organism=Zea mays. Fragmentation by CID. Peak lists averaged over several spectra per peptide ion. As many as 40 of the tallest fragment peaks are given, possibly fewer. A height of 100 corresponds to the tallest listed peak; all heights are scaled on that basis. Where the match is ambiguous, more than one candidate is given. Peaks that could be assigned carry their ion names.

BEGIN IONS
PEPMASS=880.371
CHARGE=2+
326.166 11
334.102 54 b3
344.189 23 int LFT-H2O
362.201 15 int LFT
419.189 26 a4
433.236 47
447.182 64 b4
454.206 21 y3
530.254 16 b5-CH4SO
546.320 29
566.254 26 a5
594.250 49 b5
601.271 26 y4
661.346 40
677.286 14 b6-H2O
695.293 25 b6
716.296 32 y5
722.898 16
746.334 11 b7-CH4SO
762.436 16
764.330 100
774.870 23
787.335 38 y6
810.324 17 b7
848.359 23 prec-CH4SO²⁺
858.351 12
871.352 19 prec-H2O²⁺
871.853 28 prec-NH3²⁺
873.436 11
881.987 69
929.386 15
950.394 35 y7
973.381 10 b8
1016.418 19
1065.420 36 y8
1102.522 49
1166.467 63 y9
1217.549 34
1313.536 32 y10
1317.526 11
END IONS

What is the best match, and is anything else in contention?
M[+15.9949]ADLFTDYADFC[+57.0215]FK
Confidence: almost certain

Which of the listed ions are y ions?
y3, y4, y5, y6, y7, y8, y9 and y10.

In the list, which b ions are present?
b3, b4, b5, b6, b7 and b8.